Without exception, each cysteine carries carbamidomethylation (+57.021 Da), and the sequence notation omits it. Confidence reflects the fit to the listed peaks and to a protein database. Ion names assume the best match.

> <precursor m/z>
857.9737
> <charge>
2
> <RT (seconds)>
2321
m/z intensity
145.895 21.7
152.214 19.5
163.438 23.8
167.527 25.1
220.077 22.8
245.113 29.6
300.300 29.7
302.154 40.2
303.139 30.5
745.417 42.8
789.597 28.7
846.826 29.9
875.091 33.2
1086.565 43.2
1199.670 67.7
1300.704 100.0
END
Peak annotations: 1300.704: y13, 1199.670: y12, 745.417: y7, 302.154: b3
Peptide call: MAVLTGGQVIAEEVGLK (probable)
PTMs: none
Chemical formula: C75H131N19O24S
Calculated monoisotopic mass: 1713.9335 Da
Precursor error: -0.4 ppm
Explained intensity: 43%
From protein: Chaperonin GroEL (groEL2, A0A0D8FX83)
Observed mass: 1713.933 Da

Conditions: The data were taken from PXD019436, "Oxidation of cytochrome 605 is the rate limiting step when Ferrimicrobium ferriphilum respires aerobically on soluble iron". The specimen is from Ferrimicrobium acidiphilum DSM 19497. Conditions of this sample: strain: DSM 19497; material: cells. Protease for the digest: trypsin. MS2 spectra: HCD, acquired on Orbitrap Fusion.